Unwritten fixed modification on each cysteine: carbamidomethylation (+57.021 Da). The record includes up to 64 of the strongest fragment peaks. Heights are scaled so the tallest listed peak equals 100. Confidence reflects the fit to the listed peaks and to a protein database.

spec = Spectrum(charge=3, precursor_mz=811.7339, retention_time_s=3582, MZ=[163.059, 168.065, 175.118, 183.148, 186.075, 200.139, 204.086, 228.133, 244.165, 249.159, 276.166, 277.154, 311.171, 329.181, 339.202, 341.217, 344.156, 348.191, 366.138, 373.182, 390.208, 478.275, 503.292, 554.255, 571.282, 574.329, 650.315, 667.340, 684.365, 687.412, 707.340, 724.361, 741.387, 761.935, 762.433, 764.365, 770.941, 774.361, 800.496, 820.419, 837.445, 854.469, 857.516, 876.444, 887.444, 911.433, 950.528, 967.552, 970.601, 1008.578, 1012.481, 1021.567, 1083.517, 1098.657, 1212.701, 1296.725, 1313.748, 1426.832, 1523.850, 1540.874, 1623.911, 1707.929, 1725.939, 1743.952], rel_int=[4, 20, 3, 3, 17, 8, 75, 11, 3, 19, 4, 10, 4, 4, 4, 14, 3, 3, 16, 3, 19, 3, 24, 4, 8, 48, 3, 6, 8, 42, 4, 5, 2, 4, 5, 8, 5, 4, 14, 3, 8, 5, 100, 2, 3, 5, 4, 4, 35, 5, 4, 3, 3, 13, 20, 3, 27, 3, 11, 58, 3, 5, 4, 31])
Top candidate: N(HexNAc2Hex3)LTNQLGLLAINTR
Probability correct: 0.90
Competing matches: none close
Mods: an N-glycan of composition HexNAc2Hex3 on N1
Elemental formula: C100H173N23O46
Calculated monoisotopic mass: 2432.1905 Da
Error: -4.4 ppm
Intensity explained: 82%
Backbone bonds with an ion: 13 of 13
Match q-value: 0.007
Species: Mus musculus
Measured neutral mass: 2432.180 Da
Annotated peaks:
857.516  y8
204.086  HexNAc oxonium
1540.874  Y0
574.329  y5
687.412  y6
970.601  y9
1743.952  Y1
1313.748  y12
503.292  y4
1212.701  y11
168.065  HexNAc-2H2O oxonium
390.208  y3
186.075  HexNAc-H2O oxonium
366.138  HexHexNAc oxonium
800.496  y7
1098.657  y10
228.133  b2
571.282  b5
684.365  b6
200.139  a2
837.445  b8-17
667.340  b6-17
724.361  b7-17
770.941  Y0^2
854.469  b8
554.255  b5-17
967.552  b9
950.528  b9-17
311.171  b3-18
276.166  y2
329.181  b3
344.156  internal TNQ
1296.725  y12-17
1021.567  b10-17
175.118  y1
1426.832  y13
373.182  y3-17
741.387  b7

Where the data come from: The sample derives from Mus musculus. Recorded for this sample: material: neutrophils; treatment: fMLP; bait GST-Rac1-G15A; extract: GST-Rac1-G15A pull-down, high-pH reversed-phase fractions. Enzymatic digestion was performed using trypsin. The instrument was Orbitrap Fusion Lumos, and the fragmentation method was HCD.